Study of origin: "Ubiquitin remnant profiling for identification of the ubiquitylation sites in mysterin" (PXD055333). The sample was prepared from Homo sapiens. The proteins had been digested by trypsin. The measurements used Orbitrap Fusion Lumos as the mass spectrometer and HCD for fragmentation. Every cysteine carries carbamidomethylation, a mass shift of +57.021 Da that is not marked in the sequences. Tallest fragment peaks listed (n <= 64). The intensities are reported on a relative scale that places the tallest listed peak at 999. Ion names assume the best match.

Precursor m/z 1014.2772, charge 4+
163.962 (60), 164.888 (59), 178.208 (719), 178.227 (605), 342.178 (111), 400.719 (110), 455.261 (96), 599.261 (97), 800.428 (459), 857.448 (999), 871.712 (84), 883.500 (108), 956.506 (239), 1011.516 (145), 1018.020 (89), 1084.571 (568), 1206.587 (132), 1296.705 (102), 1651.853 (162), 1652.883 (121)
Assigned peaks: 800.43 y(7), 400.72 y(7)++, 857.45 y(8), 956.51 y(9), 1084.57 y(11), 342.18 b(4), 455.26 b(5), 1296.71 b(12), 1651.85 b(16), 1018.02 b(20)++
Plausible peptides:
1. AAQALSVQDK[+114.0429]GLGGLQPAQSPPLSPEDSLGAVGPASLEQR - low, 60%
Measured neutral mass: 4053.080 Da